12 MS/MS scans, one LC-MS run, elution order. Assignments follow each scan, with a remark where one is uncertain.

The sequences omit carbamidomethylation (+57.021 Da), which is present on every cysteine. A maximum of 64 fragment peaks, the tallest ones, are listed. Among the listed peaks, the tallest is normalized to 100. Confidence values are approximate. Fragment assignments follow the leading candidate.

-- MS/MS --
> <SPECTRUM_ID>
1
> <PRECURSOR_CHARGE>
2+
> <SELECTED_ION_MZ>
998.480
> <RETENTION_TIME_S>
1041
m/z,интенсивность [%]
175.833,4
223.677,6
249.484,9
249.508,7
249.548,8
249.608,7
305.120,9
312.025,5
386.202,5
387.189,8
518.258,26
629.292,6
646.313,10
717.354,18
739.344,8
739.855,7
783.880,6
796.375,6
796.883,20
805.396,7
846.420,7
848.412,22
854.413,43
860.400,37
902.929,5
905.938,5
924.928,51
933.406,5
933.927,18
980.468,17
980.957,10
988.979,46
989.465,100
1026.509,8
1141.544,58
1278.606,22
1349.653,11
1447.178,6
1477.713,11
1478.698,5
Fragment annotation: y4 at 518.26 | y5 +Q at 646.31 | y6 +A at 717.35 | y7 +H at 854.41 | y13(2+) at 783.88 | y14(2+) +E at 848.41 | b9 at 1026.51 | b10 +D at 1141.54 | b11 +H at 1278.61 | b12 +A at 1349.65 | b13 +Q at 1477.71 | b13(2+) at 739.34 | b14(2+) +N at 796.38 | b15(2+) +Q at 860.40 | b16(2+) +E at 924.93 | y3-H2O at 386.20 | y3-NH3 at 387.19 | y5-NH3 at 629.29 | precursor-H2O(2+) at 988.98 | precursor-NH3(2+) at 989.47 | b14(2+) M+1 at 796.88
First choice: LADELRAEQDHAQNQEK selected as M+1
Probability: 99%
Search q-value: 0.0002
Organism: Psylliodes chrysocephalus

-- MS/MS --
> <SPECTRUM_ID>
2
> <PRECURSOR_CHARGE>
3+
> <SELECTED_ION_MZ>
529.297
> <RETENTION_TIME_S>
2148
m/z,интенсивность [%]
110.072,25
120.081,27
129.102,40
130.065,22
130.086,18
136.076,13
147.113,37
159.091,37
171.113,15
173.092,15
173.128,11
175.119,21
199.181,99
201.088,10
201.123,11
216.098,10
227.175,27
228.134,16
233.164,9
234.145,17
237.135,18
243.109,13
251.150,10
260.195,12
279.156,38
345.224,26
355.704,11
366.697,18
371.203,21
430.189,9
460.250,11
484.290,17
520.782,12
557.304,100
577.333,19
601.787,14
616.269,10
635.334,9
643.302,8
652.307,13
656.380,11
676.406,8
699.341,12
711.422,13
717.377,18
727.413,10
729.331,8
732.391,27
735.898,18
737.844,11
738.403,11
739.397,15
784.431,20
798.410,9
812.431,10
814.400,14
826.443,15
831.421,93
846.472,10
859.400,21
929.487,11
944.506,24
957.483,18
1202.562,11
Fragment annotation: y1 +K at 147.11 | y6 at 635.33 | y7 +P at 732.39 | y7(2+) at 366.70 | b2 +IS at 201.12 | b7 at 738.40 | y1-H2O at 129.10 | y1-NH3 at 130.09 | a2 at 173.13 | imm(H) at 110.07
First choice: ISMVHGLLPSTNSVK selected as M+3
Probability: 80%
Alternatives: another sequence or form (prob. 20%)

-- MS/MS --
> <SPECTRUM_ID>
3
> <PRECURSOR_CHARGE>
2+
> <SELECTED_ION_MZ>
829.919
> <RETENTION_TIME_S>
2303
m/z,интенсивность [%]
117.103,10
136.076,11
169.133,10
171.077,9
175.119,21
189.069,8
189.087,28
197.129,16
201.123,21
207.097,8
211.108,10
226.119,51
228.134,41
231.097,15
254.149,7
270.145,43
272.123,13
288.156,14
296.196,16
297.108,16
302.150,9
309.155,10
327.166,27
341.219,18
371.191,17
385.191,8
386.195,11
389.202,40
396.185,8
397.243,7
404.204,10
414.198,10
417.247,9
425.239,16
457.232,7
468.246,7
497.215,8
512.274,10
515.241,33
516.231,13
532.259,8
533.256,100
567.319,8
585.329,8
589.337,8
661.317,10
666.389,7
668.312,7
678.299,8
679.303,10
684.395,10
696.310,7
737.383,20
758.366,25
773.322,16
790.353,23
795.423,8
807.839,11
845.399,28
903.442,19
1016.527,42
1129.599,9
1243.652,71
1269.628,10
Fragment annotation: y2 +ST at 207.10 | y5 +PQT at 533.26 | y6 +Q at 661.32 | y7 +P at 758.37 | y8 +S at 845.40 | y12 at 1269.63 | b2 +ST at 189.09 | b3 +V at 288.16 | b4 +T at 389.20 | b6 +PV at 585.33 | b7 +V at 684.40 | y5-H2O at 515.24 | y5-NH3 at 516.23 | b2-H2O at 171.08 | b3-H2O at 270.15 | b4-H2O at 371.19 | b5-H2O at 468.25 | b8-H2O at 795.42 | internal PVV at 296.20 | internal PQT-H2O at 309.16 | internal PQT at 327.17 | internal VTPV at 397.24 | internal PQTS at 414.20 | internal PVVE at 425.24 | internal PVVES at 512.27
First choice: STVTPVVESPQPQTST selected as M+1
Probability: 99%
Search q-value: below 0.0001
Organism: Psylliodes chrysocephalus

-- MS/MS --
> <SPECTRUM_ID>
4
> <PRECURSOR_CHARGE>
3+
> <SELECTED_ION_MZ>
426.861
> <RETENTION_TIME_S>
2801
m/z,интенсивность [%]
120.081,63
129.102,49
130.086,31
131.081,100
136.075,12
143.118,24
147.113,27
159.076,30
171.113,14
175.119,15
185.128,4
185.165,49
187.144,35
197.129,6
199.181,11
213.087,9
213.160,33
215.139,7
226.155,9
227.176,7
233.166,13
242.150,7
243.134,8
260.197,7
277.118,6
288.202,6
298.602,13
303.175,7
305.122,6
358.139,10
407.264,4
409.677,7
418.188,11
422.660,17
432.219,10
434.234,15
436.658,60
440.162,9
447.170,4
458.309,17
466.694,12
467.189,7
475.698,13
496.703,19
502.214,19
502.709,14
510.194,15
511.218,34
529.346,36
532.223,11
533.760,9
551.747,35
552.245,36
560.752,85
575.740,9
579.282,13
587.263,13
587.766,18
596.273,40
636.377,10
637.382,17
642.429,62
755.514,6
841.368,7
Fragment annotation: y1 +K at 147.11 | y2 +L at 260.20 | y7(2+) at 466.69 | y8(2+) +A at 502.21 | y9(2+) +F at 575.74 | b8(2+) at 510.19 | y1-H2O at 129.10 | y1-NH3 at 130.09 | imm(F) at 120.08
First choice: KFADENFELK with a calcium ion in place of two protons (+37.947 Da); the site is not settled
Probability: 45%
Alternatives: another sequence or form (prob. 55%)

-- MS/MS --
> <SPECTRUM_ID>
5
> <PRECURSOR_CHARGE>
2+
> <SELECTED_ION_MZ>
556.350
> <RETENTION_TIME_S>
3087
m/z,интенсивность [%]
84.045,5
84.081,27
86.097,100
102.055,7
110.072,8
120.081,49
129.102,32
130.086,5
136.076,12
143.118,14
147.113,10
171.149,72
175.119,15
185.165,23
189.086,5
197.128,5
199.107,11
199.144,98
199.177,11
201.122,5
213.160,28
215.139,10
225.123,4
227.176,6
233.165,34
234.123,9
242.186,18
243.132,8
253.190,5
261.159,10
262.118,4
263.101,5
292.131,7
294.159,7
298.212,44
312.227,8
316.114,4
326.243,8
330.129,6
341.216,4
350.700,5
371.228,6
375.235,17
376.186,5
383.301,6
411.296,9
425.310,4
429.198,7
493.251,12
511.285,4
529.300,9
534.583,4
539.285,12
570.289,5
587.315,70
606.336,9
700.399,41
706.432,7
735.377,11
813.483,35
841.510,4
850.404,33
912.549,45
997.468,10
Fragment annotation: y1 +R at 175.12 | y3 +SI at 375.24 | y5 +PD at 587.32 | y5(2+) at 294.16 | y6 +L at 700.40 | y6(2+) at 350.70 | y7 +I at 813.48 | y8 +V at 912.55 | b2 +VV at 199.14 | b3 +V at 298.21 | b4 +I at 411.30 | y5-NH3 at 570.29 | a2 at 171.15 | a4 at 383.30 | internal VI-CO at 185.17 | internal SI at 201.12 | internal VI at 213.16 | internal IL at 227.18 | internal VVI at 312.23 | internal VIL at 326.24 | internal VVIL at 425.31 | imm(L/I) at 86.10
First choice: VVVILPDSIR selected as M+1
Probability: 99%
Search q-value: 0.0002
Organism: Psylliodes chrysocephalus

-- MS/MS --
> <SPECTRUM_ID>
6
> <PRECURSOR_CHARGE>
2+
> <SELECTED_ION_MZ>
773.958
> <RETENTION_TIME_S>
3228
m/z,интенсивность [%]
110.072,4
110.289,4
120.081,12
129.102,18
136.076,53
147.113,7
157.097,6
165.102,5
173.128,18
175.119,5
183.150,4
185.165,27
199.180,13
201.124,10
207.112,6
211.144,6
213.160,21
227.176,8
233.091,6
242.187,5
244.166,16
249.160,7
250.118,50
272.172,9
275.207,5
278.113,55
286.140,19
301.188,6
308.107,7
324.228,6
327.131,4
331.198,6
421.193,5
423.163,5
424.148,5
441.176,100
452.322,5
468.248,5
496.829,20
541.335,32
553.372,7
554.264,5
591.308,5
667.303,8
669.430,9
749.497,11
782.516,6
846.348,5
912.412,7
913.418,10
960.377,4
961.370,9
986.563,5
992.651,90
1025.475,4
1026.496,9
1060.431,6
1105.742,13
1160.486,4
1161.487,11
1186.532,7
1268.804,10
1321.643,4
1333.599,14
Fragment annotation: y1 +K at 147.11 | y2 +P at 244.17 | y3 +S at 331.20 | y5 +PL at 541.34 | y6 +K at 669.43 | y7 +L at 782.52 | y9 +PL at 992.65 | y9(2+) at 496.83 | y10 +L at 1105.74 | y10(2+) at 553.37 | y11 +Y at 1268.80 | b2 +NY at 278.11 | b3 +Y at 441.18 | b4 +L at 554.26 | y1-H2O at 129.10 | b3-H2O at 423.16 | b3-NH3 at 424.15 | a2 at 250.12 | internal LS-CO at 173.13 | internal LP-CO at 183.15 | internal LL-CO at 199.18 | internal LS at 201.12 | internal LP at 211.14 | internal LL at 227.18 | internal LK at 242.19 | internal LPL at 324.23 | internal YY at 327.13 | internal PLLK at 452.32 | imm(Y) at 136.08
First choice: NYYLPLLKPLSPK selected as M+1
Probability: 99%
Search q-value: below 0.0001
Organism: Psylliodes chrysocephalus

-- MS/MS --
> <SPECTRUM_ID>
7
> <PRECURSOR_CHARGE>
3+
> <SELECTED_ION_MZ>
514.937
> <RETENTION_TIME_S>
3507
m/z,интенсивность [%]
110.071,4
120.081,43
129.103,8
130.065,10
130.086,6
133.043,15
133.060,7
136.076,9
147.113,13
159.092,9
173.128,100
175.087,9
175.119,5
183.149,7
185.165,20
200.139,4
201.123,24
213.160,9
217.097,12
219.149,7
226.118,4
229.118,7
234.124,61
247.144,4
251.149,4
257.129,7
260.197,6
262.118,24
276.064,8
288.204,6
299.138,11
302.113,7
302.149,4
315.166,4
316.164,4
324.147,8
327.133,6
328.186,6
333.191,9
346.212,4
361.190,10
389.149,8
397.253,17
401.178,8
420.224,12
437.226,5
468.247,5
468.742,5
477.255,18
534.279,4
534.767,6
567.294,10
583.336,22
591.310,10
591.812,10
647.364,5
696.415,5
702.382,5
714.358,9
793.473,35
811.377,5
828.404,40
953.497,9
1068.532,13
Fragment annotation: y1 +K at 147.11 | y2 +L at 260.20 | y3 +H at 397.25 | y4 +W at 583.34 | y5 +I at 696.42 | y6 +P at 793.47 | y7 +C at 953.50 | y7(2+) at 477.26 | y8 +D at 1068.53 | y8(2+) at 534.77 | y9(2+) +L at 591.31 | b2 +NF at 262.12 | b3 +V at 361.19 | y1-H2O at 129.10 | y1-NH3 at 130.09 | y7-NH3(2+) at 468.74 | a2 at 234.12 | a3 at 333.19 | internal VL-CO at 185.17 | internal LD-CO at 201.12 | internal VL at 213.16 | internal FV-CO at 219.15 | internal LD at 229.12 | internal FV at 247.14 | internal HL at 251.15 | internal DC at 276.06 | internal WH at 324.15 | internal VLD at 328.19 | internal LDC at 389.15 | internal IWH at 437.23 | internal PIWH at 534.28 | internal PIWHL at 647.36 | imm(H) at 110.07 | imm(F) at 120.08 | imm(C(cam)) at 133.04 | imm(W) at 159.09 | y9(2+) M+1 at 591.81
First choice: NFVLDCPIWHLK selected as M+1
Probability: 99%
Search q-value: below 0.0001
Organism: Psylliodes chrysocephalus

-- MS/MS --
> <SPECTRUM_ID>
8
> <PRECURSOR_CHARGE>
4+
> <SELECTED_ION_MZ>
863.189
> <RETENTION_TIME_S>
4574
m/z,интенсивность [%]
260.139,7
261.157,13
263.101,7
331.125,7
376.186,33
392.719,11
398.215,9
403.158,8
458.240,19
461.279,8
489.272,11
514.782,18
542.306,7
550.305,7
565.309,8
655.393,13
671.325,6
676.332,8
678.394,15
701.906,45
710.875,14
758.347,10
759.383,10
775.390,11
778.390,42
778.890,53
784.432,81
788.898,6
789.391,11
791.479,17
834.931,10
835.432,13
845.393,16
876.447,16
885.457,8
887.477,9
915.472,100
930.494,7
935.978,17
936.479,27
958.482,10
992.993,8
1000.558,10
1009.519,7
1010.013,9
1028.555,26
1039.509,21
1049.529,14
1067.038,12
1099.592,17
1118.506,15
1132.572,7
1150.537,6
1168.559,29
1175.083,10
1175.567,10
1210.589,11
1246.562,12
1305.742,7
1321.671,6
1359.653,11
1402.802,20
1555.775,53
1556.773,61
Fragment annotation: y2 +NK at 261.16 | y3 +H at 398.22 | y5 +CL at 671.33 | y7 +SS at 845.39 | y8 +L at 958.48 | y9 +C at 1118.51 | y10 +Q at 1246.56 | y11 +L at 1359.65 | y13 +PV at 1555.78 | y13(2+) at 778.39 | y14(2+) +L at 834.93 | y15(2+) +T at 885.46 | y16(2+) +T at 935.98 | y17(2+) +F at 1009.52 | b5 at 542.31 | b6 +L at 655.39 | b7 +E at 784.43 | b7(2+) at 392.72 | b8 +M at 915.47 | b8(2+) at 458.24 | b9 +I at 1028.56 | b9(2+) at 514.78 | b10 +A at 1099.59 | b10(2+) at 550.31 | b14(2+) at 788.90 | y15-H2O(2+) at 876.45 | a8 at 887.48 | a9 at 1000.56 | internal SEN at 331.13 | y13(2+) M+1 at 778.89 | y14(2+) M+1 at 835.43 | y16(2+) M+1 at 936.48 | y17(2+) M+1 at 1010.01 | y13 M+1 at 1556.77
First choice: RQVTGLEMIASENFTTLPVLQCLSSCLHNK selected as M+3
Probability: 85%
Alternatives: RQVTGLEMIASEN[+0.9840]FTTLPVLQCLSSCLHNK selected as M+2 (prob. 15%)
A deamidated peptide is hard to tell from a heavier isotope of the unmodified one.
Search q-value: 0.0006
Organism: Psylliodes chrysocephalus

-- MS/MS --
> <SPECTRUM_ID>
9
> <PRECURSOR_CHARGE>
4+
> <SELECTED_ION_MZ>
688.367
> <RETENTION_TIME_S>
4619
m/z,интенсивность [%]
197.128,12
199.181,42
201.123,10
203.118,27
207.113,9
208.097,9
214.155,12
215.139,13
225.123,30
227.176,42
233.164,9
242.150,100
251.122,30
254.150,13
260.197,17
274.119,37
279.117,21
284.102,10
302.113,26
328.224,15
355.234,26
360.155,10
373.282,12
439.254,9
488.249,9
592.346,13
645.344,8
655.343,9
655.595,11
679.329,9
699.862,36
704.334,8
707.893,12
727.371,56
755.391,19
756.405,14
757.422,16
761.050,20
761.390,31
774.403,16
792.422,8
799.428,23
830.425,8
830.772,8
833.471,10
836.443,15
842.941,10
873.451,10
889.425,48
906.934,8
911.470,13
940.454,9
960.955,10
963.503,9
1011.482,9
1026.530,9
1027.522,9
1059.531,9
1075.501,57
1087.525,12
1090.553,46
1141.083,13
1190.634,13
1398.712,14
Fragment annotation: y2 +IK at 260.20 | y3 +L at 373.28 | y18(2+) at 1090.55 | y18(3+) at 727.37 | y19(2+) +T at 1141.08 | y19(3+) at 761.05 | y21(3+) +LL at 836.44 | b2 +LQ at 242.15 | b3 +L at 355.23 | b21(3+) at 830.43 | b2-NH3 at 225.12 | a2 at 214.16 | internal LLT at 328.22 | internal PFD at 360.16 | internal PFDK at 488.25 | y19(3+) M+1 at 761.39
First choice: LQLLTPFDKWDGKDLEDM[+15.9949]TILIK selected as M+2
Probability: 30%
Alternatives: LQLLTP[+15.9949]FDKWDGKDLEDMTILIK selected as M+2 (prob. 15%); LQLLTPFDKW[+15.9949]DGKDLEDMTILIK selected as M+2 (prob. 10%); another sequence or form (prob. 45%)
The peaks do not settle the modification site.

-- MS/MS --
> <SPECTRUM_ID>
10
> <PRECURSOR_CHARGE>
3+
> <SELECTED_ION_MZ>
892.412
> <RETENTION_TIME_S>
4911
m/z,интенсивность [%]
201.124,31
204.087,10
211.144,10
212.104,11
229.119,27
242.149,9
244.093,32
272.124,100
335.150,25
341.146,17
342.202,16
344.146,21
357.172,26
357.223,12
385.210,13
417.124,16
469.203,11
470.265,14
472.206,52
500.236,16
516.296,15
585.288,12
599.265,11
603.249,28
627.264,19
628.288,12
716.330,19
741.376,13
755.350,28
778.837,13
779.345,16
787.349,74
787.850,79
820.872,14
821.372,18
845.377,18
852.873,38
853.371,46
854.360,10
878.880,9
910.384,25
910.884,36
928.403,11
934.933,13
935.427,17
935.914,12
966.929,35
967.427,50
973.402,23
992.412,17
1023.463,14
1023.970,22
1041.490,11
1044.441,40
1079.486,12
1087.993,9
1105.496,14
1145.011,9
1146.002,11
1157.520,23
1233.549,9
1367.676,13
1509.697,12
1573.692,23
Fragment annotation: y2 +CR at 335.15 | y3 +H at 472.21 | y4 +M at 603.25 | y5 +L at 716.33 | y6 +E at 845.38 | y7 +M[+15.9949] at 992.41 | y8 +L at 1105.50 | y9 +Q at 1233.55 | y12 +PNE at 1573.69 | y12(2+) at 787.35 | y13(2+) +M at 852.87 | y14(2+) +D at 910.38 | y15(2+) +L at 966.93 | y16(2+) +L at 1023.46 | y18(2+) +DQ at 1145.01 | b3 +GVD at 272.12 | b4 +L at 385.21 | b5 +D at 500.24 | b6 +Q at 628.29 | b7 +L at 741.38 | y12-CH4SO at 1509.70 | y12-CH4SO(2+) at 755.35 | y12-NH3(2+) at 778.84 | y13-CH4SO(2+) at 820.87 | y15-CH4SO(2+) at 934.93 | internal PNE at 341.15 | internal LLD at 342.20 | internal DLD at 344.15 | internal PNEQ at 469.20 | internal LDQL at 470.27 | y12-NH3(2+) M+1 at 779.35 | y12(2+) M+1 at 787.85 | y13-CH4SO(2+) M+1 at 821.37 | y13(2+) M+1 at 853.37 | y14(2+) M+1 at 910.88 | y15-CH4SO(2+) M+1 at 935.43 | y15(2+) M+1 at 967.43 | y16(2+) M+1 at 1023.97
First choice: GVDLDQLLDMPNEQLM[+15.9949]ELMHCR selected as M+2
Probability: 99%
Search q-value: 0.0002
Organism: Psylliodes chrysocephalus

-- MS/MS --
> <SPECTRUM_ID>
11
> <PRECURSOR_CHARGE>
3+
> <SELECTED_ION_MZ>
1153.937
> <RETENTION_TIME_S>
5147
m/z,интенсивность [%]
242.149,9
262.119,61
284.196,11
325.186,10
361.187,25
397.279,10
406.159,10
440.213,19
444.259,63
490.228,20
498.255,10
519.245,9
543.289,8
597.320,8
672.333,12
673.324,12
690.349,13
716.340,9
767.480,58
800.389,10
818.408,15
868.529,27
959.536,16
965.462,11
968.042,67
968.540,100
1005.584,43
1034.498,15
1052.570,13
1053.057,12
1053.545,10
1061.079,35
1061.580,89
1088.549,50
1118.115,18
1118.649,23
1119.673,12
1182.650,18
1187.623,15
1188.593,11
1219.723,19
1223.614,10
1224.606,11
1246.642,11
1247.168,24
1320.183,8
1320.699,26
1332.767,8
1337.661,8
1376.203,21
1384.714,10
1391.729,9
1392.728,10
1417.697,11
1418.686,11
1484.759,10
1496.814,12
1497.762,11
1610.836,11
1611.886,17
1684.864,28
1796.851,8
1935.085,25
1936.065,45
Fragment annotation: y4 at 444.26 | y7 +PLI at 767.48 | y8 +T at 868.53 | y9 +H at 1005.58 | y10 +I at 1118.65 | y11 +T at 1219.72 | y17 at 1936.07 | y17(2+) at 968.54 | y18(2+) +W at 1061.58 | y19(2+) +I at 1118.12 | y20(2+) +E at 1182.65 | y21(2+) +E at 1247.17 | y22(2+) +F at 1320.70 | y23(2+) +Q at 1384.71 | y25(2+) +SL at 1484.76 | b2 +FN at 262.12 | b3 +V at 361.19 | b4 +E at 490.23 | b6 +SL at 690.35 | b7 +Q at 818.41 | b8 +F at 965.46 | y17-H2O(2+) at 959.54 | y18-H2O(2+) at 1052.57 | y18-NH3(2+) at 1053.06 | y23-NH3(2+) at 1376.20 | b6-H2O at 672.33 | b6-NH3 at 673.32 | b7-H2O at 800.39 | b22-NH3(2+) at 1337.66 | internal LQ at 242.15 | internal FEE at 406.16 | internal FEEI at 519.25
First choice: FNVESLQFEEIWPQ[+0.9840]VDYLTIHTPLIPATR selected as M+2
Probability: 90%
Organism: Psylliodes chrysocephalus

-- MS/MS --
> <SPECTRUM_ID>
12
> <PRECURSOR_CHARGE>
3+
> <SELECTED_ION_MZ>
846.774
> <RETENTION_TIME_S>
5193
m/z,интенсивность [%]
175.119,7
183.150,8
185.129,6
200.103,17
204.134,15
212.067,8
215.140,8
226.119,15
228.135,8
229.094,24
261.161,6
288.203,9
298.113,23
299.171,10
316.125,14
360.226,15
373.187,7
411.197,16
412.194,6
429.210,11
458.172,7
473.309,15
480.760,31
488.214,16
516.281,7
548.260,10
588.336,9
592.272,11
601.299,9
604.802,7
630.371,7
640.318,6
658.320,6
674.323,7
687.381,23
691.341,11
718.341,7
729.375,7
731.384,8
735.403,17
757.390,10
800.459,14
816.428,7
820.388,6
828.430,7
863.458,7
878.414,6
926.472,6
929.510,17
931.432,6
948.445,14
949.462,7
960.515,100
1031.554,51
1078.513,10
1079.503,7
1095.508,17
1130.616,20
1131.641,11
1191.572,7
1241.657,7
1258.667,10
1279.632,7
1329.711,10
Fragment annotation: y2 +GK at 204.13 | y4 +GV at 360.23 | y5 +L at 473.31 | y6 +D at 588.34 | y7 +F at 735.40 | y8 +Q at 863.46 | y9 +P at 960.52 | y9(2+) at 480.76 | y10 +A at 1031.55 | y10(2+) at 516.28 | y11 +V at 1130.62 | y12 +Q at 1258.67 | y13 +A at 1329.71 | b2 +NN at 229.09 | b3 +S at 316.13 | b4 +L at 429.21 | b5 +Y at 592.27 | b6 +V at 691.34 | b7 +E at 820.39 | b8 +Q at 948.45 | b9 +F at 1095.51 | b11 +LA at 1279.63 | y12-NH3 at 1241.66 | b2-NH3 at 212.07 | b3-H2O at 298.11 | b4-H2O at 411.20 | b6-NH3 at 674.32 | b10-NH3 at 1191.57 | internal LA at 185.13 | internal AQ at 200.10 | internal PQ at 226.12 | internal QV at 228.14 | internal FL at 261.16 | internal AQV at 299.17 | internal PQF at 373.19 | internal PQFD at 488.21 | internal PQFDL at 601.30 | internal PQFDLG at 658.32
First choice: NNSLYVEQFLAQVAPQFDLGVGK selected as M+1
Probability: 99%
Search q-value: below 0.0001
Organism: Psylliodes chrysocephalus

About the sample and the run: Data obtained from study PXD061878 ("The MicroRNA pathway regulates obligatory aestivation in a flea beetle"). In terms of species, the sample is from Psylliodes chrysocephalus. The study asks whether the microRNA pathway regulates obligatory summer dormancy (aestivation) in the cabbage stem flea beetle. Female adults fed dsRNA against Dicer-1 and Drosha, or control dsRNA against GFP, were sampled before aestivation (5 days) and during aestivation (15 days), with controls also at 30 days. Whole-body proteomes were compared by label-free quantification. Whole bodies of four females pooled, urea/thiourea extraction, chloroform/methanol precipitation, trypsin digestion in RapiGest, C18 StageTip cleanup; nano-LC reversed phase on Q Exactive HF, data-dependent top-10 HCD, label-free quantification in MaxQuant. The sample: material: whole body, adult females (pool of 4). Proteins were subjected to digestion with trypsin. Dissociation method: HCD.